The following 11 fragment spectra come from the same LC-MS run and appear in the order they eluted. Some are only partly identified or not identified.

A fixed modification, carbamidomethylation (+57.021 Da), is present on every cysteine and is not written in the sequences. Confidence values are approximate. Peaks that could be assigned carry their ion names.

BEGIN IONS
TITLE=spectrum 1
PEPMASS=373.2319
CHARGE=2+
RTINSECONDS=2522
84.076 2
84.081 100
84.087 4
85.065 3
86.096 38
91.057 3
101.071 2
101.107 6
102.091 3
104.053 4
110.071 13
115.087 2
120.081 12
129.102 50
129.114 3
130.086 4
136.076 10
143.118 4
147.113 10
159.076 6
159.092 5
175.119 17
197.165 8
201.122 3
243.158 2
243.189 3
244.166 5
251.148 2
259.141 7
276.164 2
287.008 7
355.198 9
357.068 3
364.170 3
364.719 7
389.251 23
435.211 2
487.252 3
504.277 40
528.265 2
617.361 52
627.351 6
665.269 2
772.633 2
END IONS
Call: none found

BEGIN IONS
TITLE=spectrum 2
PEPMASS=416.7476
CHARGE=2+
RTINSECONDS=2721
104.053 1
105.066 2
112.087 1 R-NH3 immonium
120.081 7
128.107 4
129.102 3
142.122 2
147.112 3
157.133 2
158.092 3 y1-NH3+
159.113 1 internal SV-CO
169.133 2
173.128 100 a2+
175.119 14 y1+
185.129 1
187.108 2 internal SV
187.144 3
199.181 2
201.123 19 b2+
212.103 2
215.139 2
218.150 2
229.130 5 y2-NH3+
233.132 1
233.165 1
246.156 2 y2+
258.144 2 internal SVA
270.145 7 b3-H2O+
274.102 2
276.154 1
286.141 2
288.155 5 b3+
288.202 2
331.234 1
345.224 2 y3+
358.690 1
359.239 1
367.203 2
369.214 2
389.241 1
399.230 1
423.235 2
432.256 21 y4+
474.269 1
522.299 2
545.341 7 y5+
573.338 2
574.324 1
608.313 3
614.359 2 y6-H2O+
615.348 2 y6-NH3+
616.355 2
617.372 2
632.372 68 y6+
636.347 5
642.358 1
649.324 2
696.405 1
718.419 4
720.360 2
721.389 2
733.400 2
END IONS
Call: SISISVAR
Assignment confidence: 0.95
Theoretical neutral mass: 831.4814 Da; Mass error: -0.9 ppm; Intensity explained: 74%; Residues whose order the peaks leave open: S1-I2

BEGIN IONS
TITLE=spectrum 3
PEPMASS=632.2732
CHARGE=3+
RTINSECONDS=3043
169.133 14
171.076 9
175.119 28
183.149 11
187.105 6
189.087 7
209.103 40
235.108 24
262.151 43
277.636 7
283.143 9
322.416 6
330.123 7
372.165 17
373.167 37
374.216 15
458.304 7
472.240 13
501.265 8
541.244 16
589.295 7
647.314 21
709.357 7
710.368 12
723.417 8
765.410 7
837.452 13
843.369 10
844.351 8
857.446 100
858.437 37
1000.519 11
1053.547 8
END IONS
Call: unknown

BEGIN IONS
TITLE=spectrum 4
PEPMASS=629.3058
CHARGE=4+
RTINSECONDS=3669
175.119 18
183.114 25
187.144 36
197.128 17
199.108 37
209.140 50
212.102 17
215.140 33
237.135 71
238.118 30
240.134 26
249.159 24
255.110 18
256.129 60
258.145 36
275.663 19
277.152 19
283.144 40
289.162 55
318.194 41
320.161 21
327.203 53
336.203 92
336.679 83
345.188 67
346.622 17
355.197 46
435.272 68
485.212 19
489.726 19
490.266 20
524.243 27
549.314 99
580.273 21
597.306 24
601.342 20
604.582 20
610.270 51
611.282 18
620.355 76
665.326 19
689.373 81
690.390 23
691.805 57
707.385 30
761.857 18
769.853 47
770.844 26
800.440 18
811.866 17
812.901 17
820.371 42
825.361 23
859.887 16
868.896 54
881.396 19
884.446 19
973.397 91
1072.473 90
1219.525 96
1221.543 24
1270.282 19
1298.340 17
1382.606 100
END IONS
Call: unknown

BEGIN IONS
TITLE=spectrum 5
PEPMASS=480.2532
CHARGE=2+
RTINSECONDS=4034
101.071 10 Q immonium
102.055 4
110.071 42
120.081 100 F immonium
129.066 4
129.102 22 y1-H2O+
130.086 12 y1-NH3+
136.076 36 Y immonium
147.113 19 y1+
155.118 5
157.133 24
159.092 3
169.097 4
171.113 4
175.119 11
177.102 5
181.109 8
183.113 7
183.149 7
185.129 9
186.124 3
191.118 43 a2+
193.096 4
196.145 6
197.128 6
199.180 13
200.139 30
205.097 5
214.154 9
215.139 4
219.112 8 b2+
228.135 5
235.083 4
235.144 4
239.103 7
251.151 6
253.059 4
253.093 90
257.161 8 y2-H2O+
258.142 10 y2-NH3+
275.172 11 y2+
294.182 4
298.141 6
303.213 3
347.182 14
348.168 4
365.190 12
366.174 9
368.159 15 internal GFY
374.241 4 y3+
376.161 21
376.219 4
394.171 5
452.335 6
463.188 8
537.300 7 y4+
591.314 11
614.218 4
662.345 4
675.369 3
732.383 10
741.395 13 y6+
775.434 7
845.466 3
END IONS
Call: AFGFYVQK
Assignment confidence: 0.85
Theoretical neutral mass: 958.4913 Da; Mass error: +0.6 ppm; Intensity explained: 40%; Residues whose order the peaks leave open: A1-F2, G3-F4

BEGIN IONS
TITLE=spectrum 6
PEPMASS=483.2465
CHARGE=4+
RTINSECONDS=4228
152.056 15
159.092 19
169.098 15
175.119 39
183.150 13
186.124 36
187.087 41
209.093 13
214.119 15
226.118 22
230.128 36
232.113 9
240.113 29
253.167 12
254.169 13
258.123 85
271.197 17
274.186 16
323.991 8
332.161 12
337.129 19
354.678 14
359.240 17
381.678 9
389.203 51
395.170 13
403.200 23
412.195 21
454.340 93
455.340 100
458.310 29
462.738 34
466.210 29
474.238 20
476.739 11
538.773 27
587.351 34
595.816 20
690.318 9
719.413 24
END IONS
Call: no confident match

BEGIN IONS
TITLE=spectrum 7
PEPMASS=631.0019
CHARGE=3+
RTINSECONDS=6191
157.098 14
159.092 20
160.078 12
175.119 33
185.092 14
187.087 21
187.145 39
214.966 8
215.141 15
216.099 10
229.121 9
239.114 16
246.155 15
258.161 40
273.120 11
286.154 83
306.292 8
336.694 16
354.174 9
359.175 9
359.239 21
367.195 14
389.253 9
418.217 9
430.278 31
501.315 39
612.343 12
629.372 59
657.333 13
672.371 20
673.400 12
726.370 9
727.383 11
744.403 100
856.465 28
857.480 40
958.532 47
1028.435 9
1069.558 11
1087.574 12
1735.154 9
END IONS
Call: no reliable match

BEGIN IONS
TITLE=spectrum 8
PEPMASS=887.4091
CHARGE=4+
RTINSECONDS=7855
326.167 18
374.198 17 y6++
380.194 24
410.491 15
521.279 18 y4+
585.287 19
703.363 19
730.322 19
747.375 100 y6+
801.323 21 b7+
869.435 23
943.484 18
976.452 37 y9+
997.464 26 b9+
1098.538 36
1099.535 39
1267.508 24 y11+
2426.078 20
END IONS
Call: GCHFIDAPVSGGQAGAEQGILTIMCGGDPEAFQR
Assignment confidence: 0.60

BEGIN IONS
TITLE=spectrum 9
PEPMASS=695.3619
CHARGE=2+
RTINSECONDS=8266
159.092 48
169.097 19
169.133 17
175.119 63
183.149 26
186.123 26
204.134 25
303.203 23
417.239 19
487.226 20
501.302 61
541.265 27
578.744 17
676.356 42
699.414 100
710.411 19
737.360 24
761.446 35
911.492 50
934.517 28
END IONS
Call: unknown

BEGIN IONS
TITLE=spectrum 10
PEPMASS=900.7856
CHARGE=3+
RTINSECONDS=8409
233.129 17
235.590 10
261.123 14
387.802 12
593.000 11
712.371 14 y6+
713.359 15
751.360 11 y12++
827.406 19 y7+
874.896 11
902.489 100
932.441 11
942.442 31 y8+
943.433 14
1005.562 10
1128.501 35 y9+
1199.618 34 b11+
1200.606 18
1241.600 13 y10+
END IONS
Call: KLTTQINIDGDPYLWDDFAFATR
Assignment confidence: 0.90
Theoretical neutral mass: 2699.3231 Da; Mass error: +4.4 ppm; Intensity explained: 39%; Residues whose order the peaks leave open: K1-D11, P12-Y13, F18-R23

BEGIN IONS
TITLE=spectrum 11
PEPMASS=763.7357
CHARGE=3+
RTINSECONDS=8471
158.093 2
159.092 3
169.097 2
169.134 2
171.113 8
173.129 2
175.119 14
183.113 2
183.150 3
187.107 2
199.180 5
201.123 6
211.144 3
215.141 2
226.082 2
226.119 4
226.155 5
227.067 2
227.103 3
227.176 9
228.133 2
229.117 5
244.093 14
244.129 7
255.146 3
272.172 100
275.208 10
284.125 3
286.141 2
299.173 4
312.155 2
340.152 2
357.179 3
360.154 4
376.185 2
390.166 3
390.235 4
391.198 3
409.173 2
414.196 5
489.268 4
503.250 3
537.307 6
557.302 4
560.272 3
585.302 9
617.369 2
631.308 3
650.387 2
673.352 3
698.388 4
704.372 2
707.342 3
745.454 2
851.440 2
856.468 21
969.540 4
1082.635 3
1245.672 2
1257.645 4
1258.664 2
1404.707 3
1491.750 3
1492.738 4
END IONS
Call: unassigned

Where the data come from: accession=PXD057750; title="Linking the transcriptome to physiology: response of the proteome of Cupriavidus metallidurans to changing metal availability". The sample was sourced from Cupriavidus metallidurans CH34. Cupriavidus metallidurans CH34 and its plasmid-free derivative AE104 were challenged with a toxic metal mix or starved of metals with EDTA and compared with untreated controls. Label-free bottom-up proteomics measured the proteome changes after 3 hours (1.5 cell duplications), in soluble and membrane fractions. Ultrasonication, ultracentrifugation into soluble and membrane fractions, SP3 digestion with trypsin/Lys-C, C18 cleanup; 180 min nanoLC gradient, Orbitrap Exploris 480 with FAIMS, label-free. The sample: medium: Tris-buffered mineral salt medium with sodium gluconate. Protease for the digest: trypsin. The peptide ions were fragmented by HCD; the mass spectrometer was Orbitrap Exploris 480.